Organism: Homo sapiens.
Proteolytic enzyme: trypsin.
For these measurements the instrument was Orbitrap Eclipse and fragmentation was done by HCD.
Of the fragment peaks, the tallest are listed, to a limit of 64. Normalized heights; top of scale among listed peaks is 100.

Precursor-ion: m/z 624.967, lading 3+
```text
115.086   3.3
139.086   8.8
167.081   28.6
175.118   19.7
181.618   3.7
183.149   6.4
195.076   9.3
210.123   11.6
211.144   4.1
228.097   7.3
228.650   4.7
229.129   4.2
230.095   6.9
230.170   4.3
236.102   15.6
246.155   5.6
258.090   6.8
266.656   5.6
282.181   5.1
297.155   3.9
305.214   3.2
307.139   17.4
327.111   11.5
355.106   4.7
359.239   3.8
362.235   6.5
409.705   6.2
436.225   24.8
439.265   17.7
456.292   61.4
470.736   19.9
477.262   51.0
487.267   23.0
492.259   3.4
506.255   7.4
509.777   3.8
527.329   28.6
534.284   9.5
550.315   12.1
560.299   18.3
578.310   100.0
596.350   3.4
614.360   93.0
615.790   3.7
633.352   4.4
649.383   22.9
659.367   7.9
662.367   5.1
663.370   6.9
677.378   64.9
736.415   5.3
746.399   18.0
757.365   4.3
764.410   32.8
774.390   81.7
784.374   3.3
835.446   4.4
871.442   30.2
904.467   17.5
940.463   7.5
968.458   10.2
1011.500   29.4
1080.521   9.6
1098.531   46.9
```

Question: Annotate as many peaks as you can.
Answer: 578.310 = b(3), 614.360 = y(6), 774.390 = y(7), 677.378 = b(4), 456.292 = y(4), 477.262 = b(2), 1098.531 = y(11)-H3PO4, 764.410 = b(5), 871.442 = y(8), 1011.500 = y(10)-H3PO4, 527.329 = y(5), 436.225 = y(8)++, 649.383 = a(4), 470.736 = y(9)-H3PO4++, 175.118 = y(1), 560.299 = b(3)-H2O, 746.399 = b(5)-H2O, 439.265 = y(4)-NH3, 904.467 = b(7)-H3PO4, 550.315 = a(3), 659.367 = b(4)-H2O, 940.463 = y(9)-H3PO4, 506.255 = y(10)-H3PO4++, 230.095 = internal PC(+57.02)-CO, 258.090 = internal PC(+57.02), 362.235 = b(1), 183.149 = internal PL-CO, 246.155 = y(2), 736.415 = a(5), 282.181 = internal APL, 228.650 = y(4)++, 835.446 = b(6), 757.365 = y(7)-NH3, 229.129 = y(2)-NH3, 211.144 = internal PL, 359.239 = y(3), 596.350 = y(6)-H2O, 305.214 = cleaved tag

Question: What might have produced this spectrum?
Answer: (+304.21)-GDTVSAS(+79.97)PC(+57.02)SAPLAR, high, 99%

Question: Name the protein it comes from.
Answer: Superkiller complex protein 2 (SKIC2, Q15477), residues 239 to 253.

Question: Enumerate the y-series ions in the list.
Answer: y1, y2, y3, y4, y5, y6, y7 and y8.